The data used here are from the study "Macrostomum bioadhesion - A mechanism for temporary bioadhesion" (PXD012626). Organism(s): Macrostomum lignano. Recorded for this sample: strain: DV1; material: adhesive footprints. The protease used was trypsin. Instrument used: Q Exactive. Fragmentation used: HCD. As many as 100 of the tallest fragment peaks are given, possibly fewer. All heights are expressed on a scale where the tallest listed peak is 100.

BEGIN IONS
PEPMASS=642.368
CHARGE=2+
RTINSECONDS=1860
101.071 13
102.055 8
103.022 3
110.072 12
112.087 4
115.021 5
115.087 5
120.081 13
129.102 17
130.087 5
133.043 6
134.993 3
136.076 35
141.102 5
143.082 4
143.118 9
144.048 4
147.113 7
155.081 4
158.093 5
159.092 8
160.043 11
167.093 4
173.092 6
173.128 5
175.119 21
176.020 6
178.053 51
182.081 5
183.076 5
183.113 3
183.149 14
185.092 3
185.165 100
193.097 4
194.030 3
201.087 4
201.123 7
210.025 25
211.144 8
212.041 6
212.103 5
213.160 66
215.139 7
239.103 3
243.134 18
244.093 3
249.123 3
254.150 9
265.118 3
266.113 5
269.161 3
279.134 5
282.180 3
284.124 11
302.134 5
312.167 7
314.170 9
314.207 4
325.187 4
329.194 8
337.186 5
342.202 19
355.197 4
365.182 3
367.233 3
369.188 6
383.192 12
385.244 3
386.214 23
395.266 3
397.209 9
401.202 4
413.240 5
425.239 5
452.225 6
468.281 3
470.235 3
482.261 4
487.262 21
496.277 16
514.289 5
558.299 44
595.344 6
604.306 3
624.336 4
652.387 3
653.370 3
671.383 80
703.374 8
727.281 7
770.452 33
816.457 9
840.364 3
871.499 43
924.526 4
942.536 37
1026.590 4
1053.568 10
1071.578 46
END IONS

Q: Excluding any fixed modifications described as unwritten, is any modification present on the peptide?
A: None.

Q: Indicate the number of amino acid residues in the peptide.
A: A total of 13 residues.

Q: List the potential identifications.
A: VLEATVIATGPGR
Conf.: firm

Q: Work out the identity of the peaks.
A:
102.06	imm. E
112.09	imm. R-NH3
155.08	internal-GP
158.09	y1-NH3
173.09	internal-AT
173.13	internal-TV-CO
175.12	y1
183.08	internal-EA-H2O
183.11	internal-TV-H2O
185.17	a2
201.09	internal-EA
201.12	internal-TV
212.10	internal-GPG
213.16	b2
215.14	internal-LE-CO
243.13	internal-LE
284.12	internal-EAT-H2O
302.13	internal-EAT
312.17	y3-NH3
314.17	internal-LEA
314.21	a3
329.19	y3
342.20	b3
369.19	y4-NH3
385.24	a4
386.21	y4
401.20	internal-EATV
413.24	b4
470.24	y5-NH3
487.26	y5
496.28	b5-H2O
514.29	b5
558.30	y6
595.34	b6-H2O
653.37	y7-H2O
671.38	y7
770.45	y8
871.50	y9
924.53	y10-H2O
942.54	y10
1053.57	y11-H2O
1071.58	y11

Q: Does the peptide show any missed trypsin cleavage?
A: No, none.